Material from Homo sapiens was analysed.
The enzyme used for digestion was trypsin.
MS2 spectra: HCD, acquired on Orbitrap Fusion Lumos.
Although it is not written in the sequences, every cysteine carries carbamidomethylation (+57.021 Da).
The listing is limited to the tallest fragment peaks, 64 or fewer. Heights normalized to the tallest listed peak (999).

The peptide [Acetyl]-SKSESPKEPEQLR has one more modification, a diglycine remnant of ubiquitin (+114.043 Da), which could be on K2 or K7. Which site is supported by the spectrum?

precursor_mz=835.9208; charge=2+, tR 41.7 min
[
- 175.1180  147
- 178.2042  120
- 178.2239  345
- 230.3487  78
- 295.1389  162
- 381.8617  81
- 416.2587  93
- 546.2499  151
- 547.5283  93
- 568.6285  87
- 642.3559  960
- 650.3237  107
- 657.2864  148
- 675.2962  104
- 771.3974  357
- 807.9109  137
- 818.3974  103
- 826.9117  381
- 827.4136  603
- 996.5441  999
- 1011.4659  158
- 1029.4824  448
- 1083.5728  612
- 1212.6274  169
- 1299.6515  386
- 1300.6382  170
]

The assignment to K2 agrees with y8+ at 996.5441, y9+ at 1083.5728 and y11+ at 1299.6515, while the assignment to K7 does not. K2 is the site: [Acetyl]-SK[GG]SESPKEPEQLR.

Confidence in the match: firm
Assigned peaks: y1+ = 175.1180 | y3+ = 416.2587 | y5+ = 642.3559 | y6+ = 771.3974 | y8+ = 996.5441 | y9+ = 1083.5728 | y10+ = 1212.6274 | y11+ = 1299.6515 | y11++ = 650.3237 | b5+ = 675.2962 | b8+ = 1029.4824 | b5-H2O+ = 657.2864 | b8-H2O+ = 1011.4659 | precursor-H2O++ = 826.9117 | precursor-NH3++ = 827.4136 | int. K[GG]SES = 546.2499